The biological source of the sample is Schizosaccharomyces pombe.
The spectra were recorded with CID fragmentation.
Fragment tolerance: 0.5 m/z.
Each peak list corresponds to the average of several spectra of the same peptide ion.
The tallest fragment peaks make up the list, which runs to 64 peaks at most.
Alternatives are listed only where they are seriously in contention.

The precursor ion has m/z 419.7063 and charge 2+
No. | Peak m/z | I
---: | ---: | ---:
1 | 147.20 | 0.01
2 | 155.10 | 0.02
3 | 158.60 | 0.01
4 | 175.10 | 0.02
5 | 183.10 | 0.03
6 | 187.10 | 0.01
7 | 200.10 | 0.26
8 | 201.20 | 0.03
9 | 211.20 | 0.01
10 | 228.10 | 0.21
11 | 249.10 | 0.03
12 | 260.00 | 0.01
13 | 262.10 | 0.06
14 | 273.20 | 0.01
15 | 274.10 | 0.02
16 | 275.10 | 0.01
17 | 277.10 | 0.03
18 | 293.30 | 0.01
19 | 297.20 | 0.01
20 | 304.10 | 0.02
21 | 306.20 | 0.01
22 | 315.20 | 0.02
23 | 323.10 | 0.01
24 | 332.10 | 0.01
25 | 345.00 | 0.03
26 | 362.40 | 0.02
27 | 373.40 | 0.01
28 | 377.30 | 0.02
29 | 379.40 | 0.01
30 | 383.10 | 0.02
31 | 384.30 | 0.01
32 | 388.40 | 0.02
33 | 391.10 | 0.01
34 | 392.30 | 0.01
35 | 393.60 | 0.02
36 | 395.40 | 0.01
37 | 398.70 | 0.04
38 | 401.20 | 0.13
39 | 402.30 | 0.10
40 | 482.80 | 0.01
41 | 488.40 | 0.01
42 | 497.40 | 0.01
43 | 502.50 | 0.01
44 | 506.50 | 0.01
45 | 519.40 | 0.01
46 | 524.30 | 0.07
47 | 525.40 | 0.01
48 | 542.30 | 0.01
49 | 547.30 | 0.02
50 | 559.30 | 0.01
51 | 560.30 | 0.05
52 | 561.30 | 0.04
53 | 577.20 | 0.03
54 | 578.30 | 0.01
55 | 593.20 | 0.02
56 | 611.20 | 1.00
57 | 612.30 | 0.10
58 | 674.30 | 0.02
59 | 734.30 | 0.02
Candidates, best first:
1) NISFDSR (confidence 0.99)
Chemical formula: C35H55N11O13; Source protein: Curved DNA-binding protein (cdb4, Q09184); Location: 284-290; Species: Schizosaccharomyces pombe
Fragment annotation:
m/z 175.10: y1
m/z 200.10: a2
m/z 228.10: b2
m/z 262.10: y2
m/z 315.20: b3
m/z 377.30: y3
m/z 524.30: y4
m/z 525.40: y4 13C
m/z 560.30: b5-NH3
m/z 577.20: b5
m/z 578.30: b5 13C
m/z 611.20: y5
m/z 612.30: y5 13C